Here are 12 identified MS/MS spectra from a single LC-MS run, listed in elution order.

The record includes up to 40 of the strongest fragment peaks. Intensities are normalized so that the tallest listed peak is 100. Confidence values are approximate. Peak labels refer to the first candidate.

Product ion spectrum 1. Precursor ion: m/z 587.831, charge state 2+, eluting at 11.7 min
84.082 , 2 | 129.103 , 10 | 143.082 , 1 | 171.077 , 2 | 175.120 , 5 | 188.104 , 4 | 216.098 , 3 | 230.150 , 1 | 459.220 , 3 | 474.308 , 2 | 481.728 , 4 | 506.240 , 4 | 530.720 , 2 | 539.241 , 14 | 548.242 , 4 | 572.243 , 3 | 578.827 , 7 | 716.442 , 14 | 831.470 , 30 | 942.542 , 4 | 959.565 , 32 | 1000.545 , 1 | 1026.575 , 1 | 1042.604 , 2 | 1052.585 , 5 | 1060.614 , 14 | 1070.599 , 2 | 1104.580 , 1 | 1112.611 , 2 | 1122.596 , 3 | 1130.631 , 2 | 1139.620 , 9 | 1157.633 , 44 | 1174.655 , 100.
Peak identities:
- 1174.655: prec
- 959.565: y8
- 831.470: y7
- 716.442: y6
- 1060.614: y9
- 578.827: prec-18^2+
- 175.120: y1
- 188.104: a2
- 942.542: y8-17
- 459.220: b4
- 216.098: b2
- 1042.604: y9-18
- 84.082: K-17 immonium
- 474.308: y4
- 1000.545: b9
Sequence: NTKDKNTVVR
How sure: 0.99
Molecular formula: C48H87N17O17 | Monoisotopic mass: 1173.6466 Da | Precursor neutral mass: 1173.647 Da

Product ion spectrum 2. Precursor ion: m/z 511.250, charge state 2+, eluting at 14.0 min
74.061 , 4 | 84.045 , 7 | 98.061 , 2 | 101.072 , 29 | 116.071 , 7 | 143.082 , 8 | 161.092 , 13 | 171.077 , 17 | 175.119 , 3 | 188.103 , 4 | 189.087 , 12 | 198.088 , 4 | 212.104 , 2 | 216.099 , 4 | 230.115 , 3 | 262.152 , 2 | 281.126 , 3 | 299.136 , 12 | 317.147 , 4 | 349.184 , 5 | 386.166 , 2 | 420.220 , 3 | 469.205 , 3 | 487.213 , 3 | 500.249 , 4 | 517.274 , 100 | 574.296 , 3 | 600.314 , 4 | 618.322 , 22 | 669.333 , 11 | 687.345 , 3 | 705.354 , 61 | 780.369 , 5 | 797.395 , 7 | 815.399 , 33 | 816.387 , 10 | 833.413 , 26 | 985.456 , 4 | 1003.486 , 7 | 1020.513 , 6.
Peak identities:
- 517.274: y5
- 705.354: y7
- 815.399: y8-18
- 101.072: Q immonium
- 833.413: y8
- 618.322: y6
- 171.077: b2-18
- 161.092: a2
- 299.136: b3-18
- 189.087: b2
- 816.387: y8-17
- 84.045: Q-17 immonium
- 349.184: y3
- 216.099: internal QS
- 600.314: y6-18
- 317.147: b3
- 188.103: internal QS-28
- 74.061: T immonium
- 500.249: y5-17
- 198.088: internal QS-18
- 420.220: y4
- 230.115: internal TQ
- 687.345: y7-18
- 175.119: y1
- 487.213: b5-18
- 262.152: y2
- 386.166: b4-18
- 212.104: internal TQ-18
Sequence: STQSTPASSR
How sure: 0.99
Molecular formula: C39H68N14O18 | Monoisotopic mass: 1020.4836 Da | Precursor neutral mass: 1020.485 Da

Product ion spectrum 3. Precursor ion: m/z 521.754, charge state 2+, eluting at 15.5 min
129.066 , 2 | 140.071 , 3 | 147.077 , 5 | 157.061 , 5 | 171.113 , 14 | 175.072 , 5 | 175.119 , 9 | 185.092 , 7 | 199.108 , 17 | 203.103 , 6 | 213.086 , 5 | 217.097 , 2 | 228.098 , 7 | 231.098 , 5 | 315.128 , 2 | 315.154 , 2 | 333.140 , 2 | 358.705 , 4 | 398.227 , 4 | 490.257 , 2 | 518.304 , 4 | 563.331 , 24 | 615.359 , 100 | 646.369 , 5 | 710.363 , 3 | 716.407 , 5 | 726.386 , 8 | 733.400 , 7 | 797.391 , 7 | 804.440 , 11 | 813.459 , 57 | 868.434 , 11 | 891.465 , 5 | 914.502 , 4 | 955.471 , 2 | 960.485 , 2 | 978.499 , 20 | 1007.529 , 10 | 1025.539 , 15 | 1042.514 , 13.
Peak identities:
- 563.331: y4
- 868.434: y7
- 804.440: y7-64
- 175.119: y1
- 733.400: y6-64
- 797.391: y6
- 228.098: b3-18
- 646.369: y5-64
- 175.072: b2
- 147.077: a2
- 891.465: y8-64
- 157.061: b2-18
- 710.363: y5
- 333.140: b4
- 955.471: y8
- 315.128: b4-18
Sequence: SSASM[+15.9949]PYKR
How sure: 0.99
Molecular formula: C43H71N13O15S | Monoisotopic mass: 1041.4913 Da | Precursor neutral mass: 1041.493 Da
Probable co-eluting peptide: ETPTPGASKR (2+), giving b2 231.098, y5 518.304, y6 615.359, y7 716.407, y8 813.459, y9 914.502

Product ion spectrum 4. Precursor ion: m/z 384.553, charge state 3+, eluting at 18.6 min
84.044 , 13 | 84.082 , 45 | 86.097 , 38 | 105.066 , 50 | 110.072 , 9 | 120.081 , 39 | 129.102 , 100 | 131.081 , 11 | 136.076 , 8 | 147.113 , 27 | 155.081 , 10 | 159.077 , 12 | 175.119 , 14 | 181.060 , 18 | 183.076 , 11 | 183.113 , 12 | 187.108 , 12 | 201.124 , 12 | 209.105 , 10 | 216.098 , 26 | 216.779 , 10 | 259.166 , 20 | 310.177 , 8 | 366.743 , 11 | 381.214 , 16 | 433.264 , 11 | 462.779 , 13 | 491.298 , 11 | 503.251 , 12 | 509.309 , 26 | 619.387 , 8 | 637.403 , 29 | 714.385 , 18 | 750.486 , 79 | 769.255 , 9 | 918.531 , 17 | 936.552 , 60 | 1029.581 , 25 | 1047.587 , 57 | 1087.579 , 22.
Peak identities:
- 129.102: y1-18
- 750.486: y6
- 936.552: y8
- 1047.587: y9-17
- 84.082: K-17 immonium
- 86.097: L/I immonium
- 637.403: y5
- 147.113: y1
- 216.098: b2
- 509.309: y4
- 381.214: y3
- 84.044: Q-17 immonium
- 491.298: y4-18
- 433.264: y7^2+
- 310.177: y2
- 136.076: Y immonium
Sequence: SQADIKKAYK
How sure: 0.99
Molecular formula: C51H86N14O16 | Monoisotopic mass: 1150.6346 Da | Precursor neutral mass: 1150.637 Da

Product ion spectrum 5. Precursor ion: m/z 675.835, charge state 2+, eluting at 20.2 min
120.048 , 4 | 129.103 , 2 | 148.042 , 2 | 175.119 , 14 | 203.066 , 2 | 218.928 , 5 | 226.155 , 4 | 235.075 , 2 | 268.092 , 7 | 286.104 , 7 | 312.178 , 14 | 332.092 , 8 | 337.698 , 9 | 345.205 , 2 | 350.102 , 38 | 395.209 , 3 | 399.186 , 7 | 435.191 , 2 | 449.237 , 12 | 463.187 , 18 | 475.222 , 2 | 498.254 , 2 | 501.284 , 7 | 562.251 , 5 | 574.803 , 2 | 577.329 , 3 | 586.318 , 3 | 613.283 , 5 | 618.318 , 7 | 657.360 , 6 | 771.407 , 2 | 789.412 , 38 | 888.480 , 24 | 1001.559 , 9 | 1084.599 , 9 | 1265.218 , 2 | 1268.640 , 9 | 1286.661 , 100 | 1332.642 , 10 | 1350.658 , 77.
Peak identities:
- 1350.658: prec
- 789.412: y6
- 350.102: b3
- 888.480: y7
- 463.187: b4
- 312.178: y2
- 175.119: y1
- 449.237: y3
- 1084.599: y9-64
- 337.698: y5^2+
- 1001.559: y8
- 332.092: b3-18
- 286.104: b3-64
- 501.284: y8^2+
- 618.318: y10^2+
- 399.186: b4-64
- 657.360: y5-17
- 562.251: b5
- 613.283: b6-64
- 226.155: internal PK
- 586.318: y10-64^2+
- 577.329: y4
- 395.209: y6^2+
- 435.191: a4
- 771.407: y6-18
- 203.066: b2
- 498.254: b5-64
- 475.222: internal M[+15.9949]LVD
- 574.803: y9^2+
- 235.075: internal SM[+15.9949]
Sequence: DSM[+15.9949]LVDPKHHR
How sure: 0.99
Molecular formula: C56H91N19O18S | Monoisotopic mass: 1349.6510 Da | Precursor neutral mass: 1349.655 Da

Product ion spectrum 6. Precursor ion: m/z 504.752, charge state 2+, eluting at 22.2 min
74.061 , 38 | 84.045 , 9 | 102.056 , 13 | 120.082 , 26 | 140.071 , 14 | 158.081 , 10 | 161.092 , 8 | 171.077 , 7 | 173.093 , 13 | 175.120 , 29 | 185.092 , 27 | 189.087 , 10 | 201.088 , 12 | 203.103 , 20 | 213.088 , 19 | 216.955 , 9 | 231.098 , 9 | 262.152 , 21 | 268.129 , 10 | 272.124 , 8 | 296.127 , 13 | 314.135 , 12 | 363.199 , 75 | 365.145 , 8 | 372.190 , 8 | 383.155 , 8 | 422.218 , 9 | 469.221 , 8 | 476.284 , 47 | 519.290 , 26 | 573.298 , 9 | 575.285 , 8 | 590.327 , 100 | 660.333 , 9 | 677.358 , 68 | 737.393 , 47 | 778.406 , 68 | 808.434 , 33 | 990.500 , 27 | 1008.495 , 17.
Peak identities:
- 590.327: y5
- 363.199: y3
- 677.358: y6
- 778.406: y7
- 476.284: y4
- 74.061: T immonium
- 175.120: y1
- 262.152: y2
- 203.103: a2
- 213.088: b2-18
- 1008.495: prec
- 102.056: a1
- 314.135: b3-18
- 189.087: internal TS
- 231.098: b2
- 84.045: E-18 immonium
- 573.298: y5-17
- 660.333: y6-17
- 161.092: internal TS-28
- 171.077: internal TS-18
Sequence: ETTSNITSR
How sure: 0.99
Molecular formula: C39H69N13O18 | Monoisotopic mass: 1007.4884 Da | Precursor neutral mass: 1007.489 Da
Probable co-eluting peptide: EAAFATKDR (2+), giving b2 201.088, b3 272.124, y4 519.290, y6 737.393, y7 808.434

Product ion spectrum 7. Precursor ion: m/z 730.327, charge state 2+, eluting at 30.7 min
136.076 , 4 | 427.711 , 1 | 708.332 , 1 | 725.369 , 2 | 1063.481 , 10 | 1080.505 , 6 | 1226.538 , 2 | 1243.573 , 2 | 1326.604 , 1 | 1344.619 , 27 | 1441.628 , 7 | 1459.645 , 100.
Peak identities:
- 1459.645: prec
- 1344.619: y11
- 1063.481: y9-17
- 1080.505: y9
- 136.076: Y immonium
- 725.369: y6
- 1243.573: y10
- 1226.538: y10-17
- 427.711: y7^2+
- 1326.604: y11-18
Sequence: DTYPEESRSYGR
How sure: 0.90
Molecular formula: C61H90N18O24 | Monoisotopic mass: 1458.6375 Da | Precursor neutral mass: 1458.639 Da

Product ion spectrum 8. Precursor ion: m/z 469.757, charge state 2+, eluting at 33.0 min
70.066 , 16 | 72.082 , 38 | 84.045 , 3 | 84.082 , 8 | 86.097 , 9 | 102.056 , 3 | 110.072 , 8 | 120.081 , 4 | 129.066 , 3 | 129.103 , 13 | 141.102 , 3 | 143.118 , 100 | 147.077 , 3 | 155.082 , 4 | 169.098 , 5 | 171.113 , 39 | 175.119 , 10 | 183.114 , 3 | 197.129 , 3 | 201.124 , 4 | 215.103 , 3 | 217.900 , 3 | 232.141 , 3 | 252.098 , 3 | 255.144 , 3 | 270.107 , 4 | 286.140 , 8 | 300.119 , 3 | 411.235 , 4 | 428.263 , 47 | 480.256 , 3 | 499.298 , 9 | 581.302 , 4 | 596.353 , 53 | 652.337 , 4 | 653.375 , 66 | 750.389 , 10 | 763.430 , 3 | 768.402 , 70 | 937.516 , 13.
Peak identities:
- 143.118: a2
- 768.402: y8
- 653.375: y7
- 596.353: y6
- 428.263: y4
- 171.113: b2
- 72.082: V immonium
- 70.066: P immonium
- 750.389: y8-18
- 175.119: y1
- 499.298: y5
- 286.140: b3
- 169.098: internal PA
- 411.235: y4-17
- 270.107: internal DGP
- 155.082: internal GP
- 141.102: internal PA-28
- 232.141: y2
- 215.103: internal VD
- 197.129: internal PV
Sequence: AVDGPAPVGR
How sure: 0.99
Molecular formula: C40H67N13O13 | Monoisotopic mass: 937.4981 Da | Precursor neutral mass: 937.499 Da

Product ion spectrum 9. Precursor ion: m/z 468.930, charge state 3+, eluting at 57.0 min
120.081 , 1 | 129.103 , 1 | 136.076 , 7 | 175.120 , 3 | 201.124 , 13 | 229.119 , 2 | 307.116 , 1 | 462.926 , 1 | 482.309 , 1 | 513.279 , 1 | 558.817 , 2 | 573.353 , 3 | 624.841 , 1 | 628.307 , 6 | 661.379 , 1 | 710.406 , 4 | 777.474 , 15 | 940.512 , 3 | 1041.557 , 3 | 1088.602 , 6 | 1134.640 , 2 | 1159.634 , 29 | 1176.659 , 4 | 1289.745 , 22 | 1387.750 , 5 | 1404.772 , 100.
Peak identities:
- 1404.772: prec
- 1159.634: y10-17
- 1289.745: y11
- 777.474: y6
- 201.124: a2
- 1088.602: y9-17
- 628.307: b6
- 1176.659: y10
- 175.120: y1
- 229.119: b2
- 462.926: prec-18^3+
- 661.379: y5-17
- 120.081: F immonium
- 513.279: b5
Sequence: DIAGRDVSRFLR
How sure: 0.90
Molecular formula: C60H101N21O18 | Monoisotopic mass: 1403.7633 Da | Precursor neutral mass: 1403.768 Da

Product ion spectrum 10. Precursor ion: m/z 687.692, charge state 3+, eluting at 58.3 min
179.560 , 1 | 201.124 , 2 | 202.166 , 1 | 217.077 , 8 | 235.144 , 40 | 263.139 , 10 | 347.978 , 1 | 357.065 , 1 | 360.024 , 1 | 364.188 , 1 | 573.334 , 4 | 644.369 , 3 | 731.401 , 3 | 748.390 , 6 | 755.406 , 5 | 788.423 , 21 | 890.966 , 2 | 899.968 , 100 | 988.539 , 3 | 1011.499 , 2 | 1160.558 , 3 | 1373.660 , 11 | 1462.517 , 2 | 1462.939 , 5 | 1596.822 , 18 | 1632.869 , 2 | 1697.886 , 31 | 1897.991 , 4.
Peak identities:
- 899.968: y17^2+
- 235.144: a2
- 1697.886: y16
- 788.423: y8
- 1596.822: y15
- 263.139: b2
- 755.406: y14^2+
- 1897.991: y18
- 573.334: y5
- 731.401: y7
- 1160.558: b10
- 988.539: y10
- 644.369: y6
- 201.124: internal VT
- 890.966: y17-18^2+
- 364.188: b3
Sequence: YVTTSTRTYSLGSALRPST
How sure: 0.99
Molecular formula: C89H145N25O31 | Monoisotopic mass: 2060.0538 Da | Precursor neutral mass: 2060.054 Da

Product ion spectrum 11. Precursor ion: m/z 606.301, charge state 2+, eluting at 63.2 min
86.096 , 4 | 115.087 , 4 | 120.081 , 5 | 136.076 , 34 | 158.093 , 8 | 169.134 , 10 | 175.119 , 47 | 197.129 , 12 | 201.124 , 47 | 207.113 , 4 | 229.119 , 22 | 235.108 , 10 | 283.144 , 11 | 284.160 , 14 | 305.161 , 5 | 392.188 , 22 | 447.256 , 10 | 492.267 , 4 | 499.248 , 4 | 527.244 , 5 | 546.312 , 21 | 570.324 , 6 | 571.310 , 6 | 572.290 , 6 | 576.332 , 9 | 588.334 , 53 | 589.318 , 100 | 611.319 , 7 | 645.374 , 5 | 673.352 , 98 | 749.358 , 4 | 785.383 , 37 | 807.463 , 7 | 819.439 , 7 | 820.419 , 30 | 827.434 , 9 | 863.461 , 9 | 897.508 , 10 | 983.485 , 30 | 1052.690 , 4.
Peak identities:
- 673.352: y7
- 201.124: a2
- 136.076: Y immonium
- 983.485: y9
- 820.419: y8
- 229.119: b2
- 447.256: y5
- 527.244: internal PEGSGV
- 120.081: F immonium
- 86.096: L/I immonium
Sequence: DIYFPEGSGVK
How sure: 0.90
Molecular formula: C56H82N12O18 | Monoisotopic mass: 1210.5870 Da | Precursor neutral mass: 1210.587 Da

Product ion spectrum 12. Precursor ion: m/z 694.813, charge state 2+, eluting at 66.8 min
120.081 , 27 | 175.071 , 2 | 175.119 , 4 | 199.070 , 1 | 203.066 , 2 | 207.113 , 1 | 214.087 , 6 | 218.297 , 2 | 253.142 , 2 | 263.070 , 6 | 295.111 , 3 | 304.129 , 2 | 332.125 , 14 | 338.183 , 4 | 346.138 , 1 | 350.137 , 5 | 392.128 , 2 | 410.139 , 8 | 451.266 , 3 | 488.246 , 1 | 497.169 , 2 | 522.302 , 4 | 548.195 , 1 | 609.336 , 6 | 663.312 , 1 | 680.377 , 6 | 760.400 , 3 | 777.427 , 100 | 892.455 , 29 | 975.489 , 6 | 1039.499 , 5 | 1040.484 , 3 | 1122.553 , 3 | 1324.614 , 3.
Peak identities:
- 777.427: y7
- 892.455: y8
- 120.081: F immonium
- 332.125: b3-18
- 410.139: internal FM[+15.9949]D
- 609.336: y5
- 263.070: internal M[+15.9949]D
- 975.489: y9-64
- 680.377: y6
- 350.137: b3
- 1039.499: y9
- 175.119: y1
- 338.183: y2
- 522.302: y4
- 295.111: internal FM[+15.9949]
- 1122.553: y10-64
- 451.266: y3
- 760.400: y7-17
- 497.169: b4
- 203.066: b2
- 175.071: a2
- 548.195: b5-64
Sequence: DSFM[+15.9949]DPASALYR
How sure: 0.99
Molecular formula: C60H89N15O21S | Monoisotopic mass: 1387.6078 Da | Precursor neutral mass: 1387.611 Da

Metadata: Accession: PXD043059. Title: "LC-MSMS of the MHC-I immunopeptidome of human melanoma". Source organism: Homo sapiens. No protease was added before measurement. The measurements were made on orbitrap.